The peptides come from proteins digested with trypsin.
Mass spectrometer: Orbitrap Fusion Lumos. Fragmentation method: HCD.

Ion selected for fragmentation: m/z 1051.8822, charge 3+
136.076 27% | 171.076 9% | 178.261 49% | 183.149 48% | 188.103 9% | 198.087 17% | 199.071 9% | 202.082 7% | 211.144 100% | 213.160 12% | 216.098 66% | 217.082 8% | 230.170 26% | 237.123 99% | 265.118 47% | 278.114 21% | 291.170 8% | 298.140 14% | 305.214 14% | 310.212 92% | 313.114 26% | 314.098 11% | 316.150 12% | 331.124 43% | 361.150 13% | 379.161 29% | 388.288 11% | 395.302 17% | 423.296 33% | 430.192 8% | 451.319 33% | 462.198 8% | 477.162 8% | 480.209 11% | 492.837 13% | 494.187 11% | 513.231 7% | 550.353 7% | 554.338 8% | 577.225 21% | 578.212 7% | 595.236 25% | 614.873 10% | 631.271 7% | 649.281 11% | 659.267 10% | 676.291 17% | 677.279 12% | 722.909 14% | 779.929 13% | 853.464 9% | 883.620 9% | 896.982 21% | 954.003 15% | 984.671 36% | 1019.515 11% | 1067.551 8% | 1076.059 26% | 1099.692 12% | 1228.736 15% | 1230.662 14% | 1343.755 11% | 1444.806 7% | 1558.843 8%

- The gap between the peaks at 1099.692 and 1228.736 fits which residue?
  Between the peaks lies a gap of 129.044, matching glutamate (E), for which the residue mass is 129.043.

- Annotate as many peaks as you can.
  136.076 [Imm-Y], 183.149 [PL-CO internal], 188.103 [NT-CO internal], 198.087 [NT-H2O internal], 199.071 [TD-H2O internal], 202.082 [NS internal], 211.144 [PL internal], 213.160 [LV internal], 216.098 [NT internal], 217.082 [TD internal], 237.123 [a2], 265.118 [b2], 278.114 [YN internal], 298.140 [TDV-H2O internal], 305.214 [whole tag], 310.212 [VPL internal], 313.114 [NTD-H2O internal], 316.150 [TDV internal], 331.124 [NTD internal], 361.150 [b3-H2O], 379.161 [b3], 423.296 [PLVL internal], 430.192 [NTDV internal], 451.319 [y1], 462.198 [b4-H2O], 480.209 [b4], 492.837 [y3++], 494.187 [YNTD internal], 550.353 [y4++], 554.338 [PLVLM internal], 577.225 [b5-H2O], 578.212 [b5-NH3], 595.236 [b5], 614.873 [y5++], 676.291 [b6-H2O], 677.279 [b6-NH3], 722.909 [y7++], 779.929 [y8++], 853.464 [y9++], 883.620 [y2], 896.982 [y10++], 954.003 [y11++], 984.671 [y3], 1019.515 [y12++], 1067.551 [y13-NH3++], 1076.059 [y13++], 1099.692 [y4], 1228.736 [y5], 1230.662 [y16++], 1343.755 [y6], 1444.806 [y7], 1558.843 [y8]

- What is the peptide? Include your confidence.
  TYNTDVPLVLMNSFNTDEDTK(+304.21)K(+304.21) [almost certain]

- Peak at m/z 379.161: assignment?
  m/z: 379.161 | Ion: b3 | Description: the first 3 residues (TYN), charge 1+